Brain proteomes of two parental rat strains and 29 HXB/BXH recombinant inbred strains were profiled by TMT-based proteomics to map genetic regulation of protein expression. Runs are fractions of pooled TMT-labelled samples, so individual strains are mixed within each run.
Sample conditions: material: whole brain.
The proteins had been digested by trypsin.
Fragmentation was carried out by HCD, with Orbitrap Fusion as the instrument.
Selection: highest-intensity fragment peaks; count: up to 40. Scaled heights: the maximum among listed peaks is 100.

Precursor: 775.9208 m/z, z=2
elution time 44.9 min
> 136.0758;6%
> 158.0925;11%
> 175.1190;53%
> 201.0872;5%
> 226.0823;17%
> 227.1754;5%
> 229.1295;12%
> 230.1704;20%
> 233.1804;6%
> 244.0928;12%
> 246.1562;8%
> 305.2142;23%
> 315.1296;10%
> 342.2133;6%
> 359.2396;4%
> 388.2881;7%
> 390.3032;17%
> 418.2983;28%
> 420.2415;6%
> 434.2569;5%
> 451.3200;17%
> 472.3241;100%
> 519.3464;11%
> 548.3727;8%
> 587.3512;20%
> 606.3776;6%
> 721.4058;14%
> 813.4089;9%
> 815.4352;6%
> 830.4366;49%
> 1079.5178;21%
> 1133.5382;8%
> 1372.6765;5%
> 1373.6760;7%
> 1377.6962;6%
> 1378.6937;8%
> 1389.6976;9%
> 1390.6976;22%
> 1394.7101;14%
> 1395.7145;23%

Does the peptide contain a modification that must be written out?
Reportable modification: yes; a TMTpro tag on the N-terminus.

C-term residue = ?
R (arginine).

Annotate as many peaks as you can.
y1-NH3+ 158.0925
y1+ 175.1190
int NE-H2O 226.0823
int LL 227.1754
y2-NH3+ 229.1295
int NE 244.0928
y2+ 246.1562
cleaved tag 305.2142
y3-NH3+ 342.2133
y3+ 359.2396
a1+ 390.3032
b1+ 418.2983
y4+ 472.3241
b2+ 519.3464
y5+ 587.3512
b3+ 606.3776
b4+ 721.4058
y7-NH3+ 813.4089
y7+ 830.4366
b7+ 1079.5178
y10+ 1133.5382

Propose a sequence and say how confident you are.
{"[TMTpro]-LTSDNEDLLAR": "99%"}